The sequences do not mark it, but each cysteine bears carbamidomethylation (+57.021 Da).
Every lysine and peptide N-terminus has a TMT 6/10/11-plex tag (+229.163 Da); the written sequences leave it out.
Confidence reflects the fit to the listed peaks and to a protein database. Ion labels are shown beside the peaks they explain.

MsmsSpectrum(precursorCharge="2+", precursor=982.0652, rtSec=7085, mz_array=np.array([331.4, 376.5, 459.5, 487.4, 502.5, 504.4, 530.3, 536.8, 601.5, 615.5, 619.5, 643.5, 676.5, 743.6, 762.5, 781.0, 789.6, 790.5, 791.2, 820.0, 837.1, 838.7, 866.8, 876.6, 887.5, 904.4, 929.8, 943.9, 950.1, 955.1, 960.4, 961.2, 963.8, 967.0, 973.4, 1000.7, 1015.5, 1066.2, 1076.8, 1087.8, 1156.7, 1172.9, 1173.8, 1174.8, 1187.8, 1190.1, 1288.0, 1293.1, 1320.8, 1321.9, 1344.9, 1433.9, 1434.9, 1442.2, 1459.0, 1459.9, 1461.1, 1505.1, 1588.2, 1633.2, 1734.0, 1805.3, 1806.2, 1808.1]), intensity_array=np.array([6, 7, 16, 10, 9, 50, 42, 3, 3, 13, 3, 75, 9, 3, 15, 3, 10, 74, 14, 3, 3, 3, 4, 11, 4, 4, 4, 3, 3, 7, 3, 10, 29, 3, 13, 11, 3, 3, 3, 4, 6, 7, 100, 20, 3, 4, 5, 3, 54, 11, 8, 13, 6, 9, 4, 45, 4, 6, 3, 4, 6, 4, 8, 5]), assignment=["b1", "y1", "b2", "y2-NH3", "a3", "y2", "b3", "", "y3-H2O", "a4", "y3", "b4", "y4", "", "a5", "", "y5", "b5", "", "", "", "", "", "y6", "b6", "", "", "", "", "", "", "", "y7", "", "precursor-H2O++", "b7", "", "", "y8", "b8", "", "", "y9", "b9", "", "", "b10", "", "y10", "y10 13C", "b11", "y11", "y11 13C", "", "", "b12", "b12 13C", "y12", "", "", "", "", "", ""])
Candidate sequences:
1) TQAIFPISSLGDQK, probability 99%
Chemical formula: C83[13C]8H149N19[15N]2O26; Mass error: -1.7 ppm; Intensity explained: 83%; Cleavages seen: 13 of 13; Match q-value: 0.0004; Measured neutral mass: 1962.116 Da; Stretches of unproven order: none

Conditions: In terms of species, the sample is from Mus musculus. Sample details: strain: Diversity Outbred; material: heart; mixed in run: 10 mice of ages 6, 12 and 18 months, both sexes. Protease for the digest: trypsin. Peptides were fragmented with CID and the spectra were recorded on Orbitrap Fusion. Low-resolution MS/MS; allow 0.5 m/z on fragment masses.